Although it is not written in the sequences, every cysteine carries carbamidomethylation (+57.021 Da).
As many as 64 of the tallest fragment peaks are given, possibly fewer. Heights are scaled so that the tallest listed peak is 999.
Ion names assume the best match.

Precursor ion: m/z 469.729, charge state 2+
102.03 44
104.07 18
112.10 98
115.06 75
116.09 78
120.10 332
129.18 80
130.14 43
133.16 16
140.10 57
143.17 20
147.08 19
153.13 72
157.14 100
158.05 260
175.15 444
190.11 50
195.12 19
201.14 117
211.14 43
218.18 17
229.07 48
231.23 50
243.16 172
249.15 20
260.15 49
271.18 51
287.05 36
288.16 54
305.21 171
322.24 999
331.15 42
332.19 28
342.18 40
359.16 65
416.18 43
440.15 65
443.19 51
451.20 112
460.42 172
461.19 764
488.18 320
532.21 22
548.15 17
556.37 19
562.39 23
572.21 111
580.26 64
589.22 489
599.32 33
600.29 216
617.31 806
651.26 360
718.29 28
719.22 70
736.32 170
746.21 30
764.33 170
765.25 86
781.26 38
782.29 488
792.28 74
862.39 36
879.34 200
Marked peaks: 322.24 y2 | 617.31 b5 | 461.19 precursor-H2O++ | 782.29 y6 | 175.15 y1 | 651.26 y5 | 120.10 Imm-F | 488.18 b4 | 158.05 y1-NH3 | 600.29 b5-NH3 | 305.21 y2-NH3 | 736.32 a6 | 764.33 b6 | 451.20 y3 | 157.14 y1-H2O | 765.25 b6 isotope | 129.18 a1 | 359.16 b3 | 580.26 y4 | 288.16 b2 | 271.18 b2-NH3 | 260.15 a2 | 331.15 a3 | 342.18 b3-NH3 | 599.32 b5-H2O | 746.21 b6-H2O | 104.07 Imm-M
Possible peptides: {"RMAEEFR": "firm"}
Elemental formula: C39H63N13O12S; Calculated monoisotopic mass: 937.4440 Da; Backbone bonds with an ion: 6 of 6; Precursor neutral mass: 937.443 Da; Order not fixed by the main ion series: none

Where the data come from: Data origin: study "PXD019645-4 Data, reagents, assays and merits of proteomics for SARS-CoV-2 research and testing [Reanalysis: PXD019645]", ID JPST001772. Cleaved with trypsin. Spectra from Orbitrap Fusion Lumos. Expect fragment mass errors of up to 0.5 m/z.